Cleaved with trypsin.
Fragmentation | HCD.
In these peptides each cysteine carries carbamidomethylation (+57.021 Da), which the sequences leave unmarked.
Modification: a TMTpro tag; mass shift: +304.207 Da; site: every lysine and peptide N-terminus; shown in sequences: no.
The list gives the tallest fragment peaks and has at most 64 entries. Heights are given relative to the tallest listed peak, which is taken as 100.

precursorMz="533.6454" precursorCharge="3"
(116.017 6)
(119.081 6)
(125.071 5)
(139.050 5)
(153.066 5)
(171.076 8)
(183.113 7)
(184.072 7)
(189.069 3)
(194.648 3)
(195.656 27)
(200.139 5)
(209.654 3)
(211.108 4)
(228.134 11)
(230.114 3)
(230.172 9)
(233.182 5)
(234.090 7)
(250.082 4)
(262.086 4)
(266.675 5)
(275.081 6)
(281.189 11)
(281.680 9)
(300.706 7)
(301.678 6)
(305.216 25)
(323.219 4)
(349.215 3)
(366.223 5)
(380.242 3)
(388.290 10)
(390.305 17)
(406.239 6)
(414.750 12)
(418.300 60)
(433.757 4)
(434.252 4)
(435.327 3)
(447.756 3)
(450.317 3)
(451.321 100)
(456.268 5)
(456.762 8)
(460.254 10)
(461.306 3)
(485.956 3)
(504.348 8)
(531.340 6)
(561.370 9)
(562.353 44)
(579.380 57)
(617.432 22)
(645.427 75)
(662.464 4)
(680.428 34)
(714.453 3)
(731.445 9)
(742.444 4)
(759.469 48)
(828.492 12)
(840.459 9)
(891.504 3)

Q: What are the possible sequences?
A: INLNCTQK
Conf.: 0.99

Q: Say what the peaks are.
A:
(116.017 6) ?
(119.081 6) ?
(125.071 5) ?
(139.050 5) ?
(153.066 5) ?
(171.076 8) ?
(183.113 7) ?
(184.072 7) ?
(189.069 3) ?
(194.648 3) ?
(195.656 27) ?
(200.139 5) NL-28 internal
(209.654 3) ?
(211.108 4) ?
(228.134 11) NL internal
(230.114 3) TQ internal
(230.172 9) ?
(233.182 5) ?
(234.090 7) CT-28 internal
(250.082 4) ?
(262.086 4) CT internal
(266.675 5) ?
(275.081 6) NC internal
(281.189 11) ?
(281.680 9) y2-17^2+
(300.706 7) ?
(301.678 6) ?
(305.216 25) whole tag
(323.219 4) ?
(349.215 3) ?
(366.223 5) ?
(380.242 3) ?
(388.290 10) ?
(390.305 17) a1
(406.239 6) ?
(414.750 12) ?
(418.300 60) b1
(433.757 4) ?
(434.252 4) ?
(435.327 3) ?
(447.756 3) ?
(450.317 3) ?
(451.321 100) y1
(456.268 5) ?
(456.762 8) ?
(460.254 10) ?
(461.306 3) ?
(485.956 3) ?
(504.348 8) a2
(531.340 6) ?
(561.370 9) y2-18
(562.353 44) y2-17
(579.380 57) y2
(617.432 22) a3
(645.427 75) b3
(662.464 4) ?
(680.428 34) y3
(714.453 3) ?
(731.445 9) ?
(742.444 4) b4-17
(759.469 48) b4
(828.492 12) ?
(840.459 9) y4
(891.504 3) ?

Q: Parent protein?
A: NIF3-like protein 1 (NIF3L1, Q9GZT8), residues 209 to 216.

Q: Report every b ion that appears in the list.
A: b1, b3 and b4.